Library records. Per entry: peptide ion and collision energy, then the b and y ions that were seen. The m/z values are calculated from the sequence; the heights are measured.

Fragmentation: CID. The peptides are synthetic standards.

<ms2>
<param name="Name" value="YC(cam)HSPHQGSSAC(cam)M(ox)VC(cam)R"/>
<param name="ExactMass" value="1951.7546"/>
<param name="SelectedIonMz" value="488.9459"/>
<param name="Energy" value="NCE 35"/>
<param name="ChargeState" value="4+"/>
<moz>175.119 217.613 231.084 261.439 291.130 304.126 323.126 323.133 324.101 335.150 352.143 371.146 391.656 404.833 406.664 434.218 436.846 450.180 455.685 458.177 484.196 493.696 498.208 507.189 522.207 527.712 540.211 543.894 548.192 571.228 581.253 586.236 593.555 606.746 645.245 686.761 703.292 741.284 760.279 782.304 809.813 812.321 815.338 899.353 910.362 967.384 986.385 1141.448</moz>
<RelativeIntensity>6 4 1 1 14 1 1 1 1 36 1 47 2 11 5 52 2 2 14 38 1 1 1 23 1 2 30 3 1 9 56 1 9 100 1 43 1 10 28 1 2 1 1 1 1 1 1 1</RelativeIntensity>
<ion>"y1+" "y3++" "b3++" "b6+++" "y4++" "b7+++" "b5++" "b8+++" "b2+" "y2+" "b9+++" "y5++" "b6++" "b11+++" "y6++" "y3+" "y11+++" "y7++" "b7++" "b12+++" "b8++" "y8++" "y13+++" "b13+++" "y9++" "b9++" "b14+++" "y14+++" "b4+" "b10++" "y4+" "y10++" "b15+++" "b11++" "b5+" "b12++" "y12++" "y5+" "b13++" "b6+" "b14++" "y6+" "y14++" "y7+" "b7+" "b8+" "y8+" "b10+"</ion>
</ms2>

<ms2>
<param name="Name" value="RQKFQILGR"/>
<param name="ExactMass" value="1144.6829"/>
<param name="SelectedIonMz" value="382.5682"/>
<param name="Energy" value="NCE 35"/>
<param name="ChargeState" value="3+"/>
<moz>143.087 173.116 175.119 207.135 229.658 232.140 280.669 285.167 293.687 345.224 367.221 401.240 413.262 431.269 458.309 486.293 495.298 560.330 586.367 688.389 733.436 801.473 861.531 914.557 989.589</moz>
<RelativeIntensity>1 1 5 1 1 26 22 31 1 100 5 6 33 3 92 4 5 8 23 4 6 1 2 1 1</RelativeIntensity>
<ion>"b2++" "y3++" "y1+" "b3++" "y4++" "y2+" "b4++" "b2+" "y5++" "y3+" "y6++" "b6++" "b3+" "y7++" "y4+" "b8++" "y8++" "b4+" "y5+" "b5+" "y6+" "b6+" "y7+" "b7+" "y8+"</ion>
</ms2>

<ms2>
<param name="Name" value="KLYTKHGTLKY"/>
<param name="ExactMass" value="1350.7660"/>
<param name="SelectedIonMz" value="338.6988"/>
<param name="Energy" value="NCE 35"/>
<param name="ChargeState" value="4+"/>
<moz>182.081 203.128 212.134 212.136 240.134 242.186 253.652 257.822 262.658 291.168 310.176 310.512 316.515 317.700 370.870 386.229 405.250 408.564 414.740 423.260 423.745 465.264 474.269 506.297 521.806 524.308 555.801 581.329 634.392 718.388</moz>
<RelativeIntensity>23 1 4 4 2 10 9 2 7 13 24 24 8 4 14 19 3 100 5 55 55 13 14 1 11 3 9 5 2 1</RelativeIntensity>
<ion>"y1+" "b3++" "y3++" "b5+++" "y6+++" "b2+" "b4++" "b6+++" "y4++" "y5++" "y2+" "b8+++" "y8+++" "b5++" "y9+++" "b6++" "b3+" "y10+++" "b7++" "y3+" "y7++" "b8++" "y8++" "b4+" "b9++" "y4+" "y9++" "y5+" "b5+" "y6+"</ion>
</ms2>

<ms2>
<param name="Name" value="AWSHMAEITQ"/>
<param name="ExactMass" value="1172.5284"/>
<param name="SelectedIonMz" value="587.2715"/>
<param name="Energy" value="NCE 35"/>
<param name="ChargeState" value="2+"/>
<moz>248.124 258.124 345.156 361.208 407.171 415.197 463.713 482.215 490.251 514.237 551.753 561.288 613.255 684.292 692.328 813.335 829.387 916.419 926.419 1027.467</moz>
<RelativeIntensity>39 2 1 9 1 1 2 2 7 11 2 3 3 10 1 27 1 6 100 57</RelativeIntensity>
<ion>"y2+" "b2+" "b3+" "y3+" "b7++" "y7++" "b8++" "b4+" "y4+" "b9++" "y9++" "y5+" "b5+" "b6+" "y6+" "b7+" "y7+" "y8+" "b8+" "b9+"</ion>
</ms2>

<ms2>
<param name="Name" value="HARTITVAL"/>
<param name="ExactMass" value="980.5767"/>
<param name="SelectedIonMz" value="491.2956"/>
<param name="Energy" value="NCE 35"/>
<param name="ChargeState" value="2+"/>
<moz>132.102 203.139 209.103 233.630 290.172 302.207 340.696 365.204 387.248 390.230 403.255 425.748 466.252 516.339 579.336 617.387 680.384 773.488 779.452 844.525 850.489</moz>
<RelativeIntensity>1 5 1 1 1 1 7 1 1 42 4 100 1 1 3 1 4 2 13 2 6</RelativeIntensity>
<ion>"y1+" "y2+" "b2+" "b4++" "b5++" "y3+" "b6++" "b3+" "y7++" "b7++" "y4+" "b8++" "b4+" "y5+" "b5+" "y6+" "b6+" "y7+" "b7+" "y8+" "b8+"</ion>
</ms2>

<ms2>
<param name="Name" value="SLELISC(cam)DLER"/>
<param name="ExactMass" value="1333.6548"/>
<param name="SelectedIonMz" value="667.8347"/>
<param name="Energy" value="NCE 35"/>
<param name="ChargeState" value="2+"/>
<moz>201.123 304.162 330.166 346.655 390.171 417.246 443.250 446.713 503.255 532.273 556.334 567.777 624.319 643.366 692.303 779.335 803.397 892.419 918.424 1005.503 1031.508 1134.546 1160.550</moz>
<RelativeIntensity>3 6 11 1 1 3 26 1 1 7 32 15 2 11 22 100 2 34 3 15 5 6 4</RelativeIntensity>
<ion>"b2+" "y2+" "b3+" "y5++" "y6++" "y3+" "b4+" "y7++" "y8++" "y4+" "b5+" "y9++" "y10++" "b6+" "y5+" "y6+" "b7+" "y7+" "b8+" "y8+" "b9+" "y9+" "b10+"</ion>
</ms2>

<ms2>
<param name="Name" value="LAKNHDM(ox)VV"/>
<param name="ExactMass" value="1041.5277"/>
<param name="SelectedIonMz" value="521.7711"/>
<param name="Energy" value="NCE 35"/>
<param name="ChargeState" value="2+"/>
<moz>185.128 214.137 217.155 313.223 340.180 364.190 413.697 427.266 429.711 463.232 479.217 564.325 616.276 679.352 730.319 826.388 858.414 925.456 929.451</moz>
<RelativeIntensity>5 1 6 2 1 15 17 7 30 100 12 10 5 28 10 9 10 5 2</RelativeIntensity>
<ion>"b2+" "b4++" "y2+" "b3+" "b6++" "y3+" "b7++" "b4+" "y7++" "b8++" "y4+" "b5+" "y5+" "b6+" "y6+" "b7+" "y7+" "b8+" "y8+"</ion>
</ms2>

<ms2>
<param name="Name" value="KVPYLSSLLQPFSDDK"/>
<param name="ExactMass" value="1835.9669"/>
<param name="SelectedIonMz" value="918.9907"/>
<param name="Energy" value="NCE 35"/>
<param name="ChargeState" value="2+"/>
<moz>262.140 325.223 377.167 464.199 475.235 488.287 501.305 565.334 575.293 601.371 611.267 618.809 675.351 687.395 688.403 708.320 730.911 775.435 788.424 805.409 836.378 845.938 854.943 888.519 949.463 1001.603 1062.547 1129.662 1149.579 1226.714 1236.611 1349.695 1373.783 1460.815 1512.758 1575.842 1609.811 1690.869 1708.879</moz>
<RelativeIntensity>2 1 2 5 1 3 1 1 1 4 3 1 2 1 4 86 3 4 1 100 18 7 28 20 30 23 9 51 18 1 41 21 4 3 5 11 61 4 3</RelativeIntensity>
<ion>"y2+" "b3+" "y3+" "y4+" "y8++" "b4+" "b9++" "b10++" "y10++" "b5+" "y5+" "y11++" "y12++" "b12++" "b6+" "y6+" "b13++" "b7+" "b14++" "y14++" "y7+" "b15++" "y15++" "b8+" "y8+" "b9+" "y9+" "b10+" "y10+" "b11+" "y11+" "y12+" "b12+" "b13+" "y13+" "b14+" "y14+" "b15+" "y15+"</ion>
</ms2>

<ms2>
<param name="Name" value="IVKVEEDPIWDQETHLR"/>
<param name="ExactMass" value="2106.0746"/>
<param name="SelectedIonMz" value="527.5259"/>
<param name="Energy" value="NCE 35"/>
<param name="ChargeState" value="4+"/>
<moz>171.131 175.119 176.108 213.135 213.160 219.122 263.658 285.186 288.203 300.151 341.255 349.708 362.177 392.209 399.872 407.221 425.262 432.223 440.323 449.723 455.748 470.565 512.290 513.579 542.762 556.594 569.366 589.616 599.304 605.329 607.300 632.315 644.995 647.831 655.352 662.843 665.337 698.408 705.344 726.872 769.865 783.411 791.393 813.435 834.387 883.921 898.438 910.447 910.488 947.968 997.503 1023.572 1084.517 1324.678</moz>
<RelativeIntensity>1 2 1 8 8 1 2 2 3 1 1 2 8 4 2 22 3 91 3 23 28 8 17 6 90 1 3 3 17 4 1 100 2 55 5 3 52 9 11 1 2 3 1 25 2 2 2 9 9 1 1 4 1 1</RelativeIntensity>
<ion>"b3++" "y1+" "y4+++" "y3++" "b2+" "y5+++" "y4++" "b5++" "y2+" "y7+++" "b3+" "b6++" "y8+++" "y6++" "y9+++" "b7++" "y3+" "y10+++" "b4+" "y7++" "b8++" "y11+++" "b9++" "y12+++" "y8++" "y13+++" "b5+" "y14+++" "y9++" "b10++" "b15+++" "y15+++" "b16+++" "y10++" "y5+" "b11++" "y16+++" "b6+" "y11++" "b12++" "y12++" "y6+" "b13++" "b7+" "y13++" "y14++" "y7+" "b15++" "b8+" "y15++" "y16++" "b9+" "y8+" "b11+"</ion>
</ms2>

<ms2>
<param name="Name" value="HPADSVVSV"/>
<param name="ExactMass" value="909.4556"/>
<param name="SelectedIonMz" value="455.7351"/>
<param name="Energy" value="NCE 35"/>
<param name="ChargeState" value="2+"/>
<moz>205.118 211.095 235.119 304.145 304.187 306.156 353.680 397.196 421.183 490.287 508.215 605.314 607.283 676.351 706.352 793.384</moz>
<RelativeIntensity>52 1 1 9 9 4 10 51 1 1 1 11 15 1 100 23</RelativeIntensity>
<ion>"y2+" "b4++" "b2+" "b6++" "y3+" "b3+" "b7++" "b8++" "b4+" "y5+" "b5+" "y6+" "b6+" "y7+" "b7+" "b8+"</ion>
</ms2>

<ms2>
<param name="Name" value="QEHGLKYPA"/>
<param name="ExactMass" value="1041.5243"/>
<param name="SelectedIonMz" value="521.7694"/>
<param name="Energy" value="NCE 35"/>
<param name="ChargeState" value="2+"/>
<moz>187.108 258.108 283.140 296.179 347.188 350.171 393.219 395.167 428.719 452.189 457.740 477.246 478.266 565.273 591.350 648.372 693.368 785.430 856.431 914.473 953.484</moz>
<RelativeIntensity>42 8 1 2 1 27 65 5 22 2 16 97 100 7 5 8 13 26 18 9 3</RelativeIntensity>
<ion>"y2+" "b2+" "b5++" "y5++" "b6++" "y3+" "y7++" "b3+" "b7++" "b4+" "y8++" "b8++" "y4+" "b5+" "y5+" "y6+" "b6+" "y7+" "b7+" "y8+" "b8+"</ion>
</ms2>

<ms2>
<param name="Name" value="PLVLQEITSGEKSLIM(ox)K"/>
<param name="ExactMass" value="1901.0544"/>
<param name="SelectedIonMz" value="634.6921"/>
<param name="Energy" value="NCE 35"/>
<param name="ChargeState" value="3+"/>
<moz>204.120 211.144 294.148 304.178 310.213 368.225 407.232 423.297 432.747 461.257 504.773 520.316 551.355 555.297 607.348 611.839 676.361 680.398 691.880 735.443 740.390 748.422 793.482 796.932 846.466 864.486 878.482 894.529 903.008 921.507 981.562 1008.539 1038.583 1109.587 1167.626 1222.671 1295.721 1351.714 1382.753 1495.837</moz>
<RelativeIntensity>1 8 1 1 7 1 1 3 1 1 2 1 2 3 6 5 8 3 1 2 20 1 2 52 100 1 1 2 16 1 1 2 1 2 1 1 1 1 1 1</RelativeIntensity>
<ion>"y3++" "b2+" "y2+" "y5++" "b3+" "y6++" "y3+" "b4+" "y7++" "y8++" "y9++" "y4+" "b5+" "y10++" "y5+" "y11++" "y12++" "b6+" "b13++" "y6+" "y13++" "b14++" "b7+" "y14++" "y15++" "y7+" "b16++" "b8+" "y16++" "y8+" "b9+" "y9+" "b10+" "y10+" "b11+" "y11+" "b12+" "y12+" "b13+" "b14+"</ion>
</ms2>

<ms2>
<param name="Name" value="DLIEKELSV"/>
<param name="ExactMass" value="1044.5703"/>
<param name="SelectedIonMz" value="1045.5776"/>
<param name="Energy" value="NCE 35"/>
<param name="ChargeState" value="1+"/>
<moz>318.202 342.202 447.245 471.245 575.340 599.340 704.383 728.383 817.467 841.467 928.499 930.551</moz>
<RelativeIntensity>1 5 1 16 11 12 11 58 5 100 63 13</RelativeIntensity>
<ion>"y3+" "b3+" "y4+" "b4+" "y5+" "b5+" "y6+" "b6+" "y7+" "b7+" "b8+" "y8+"</ion>
</ms2>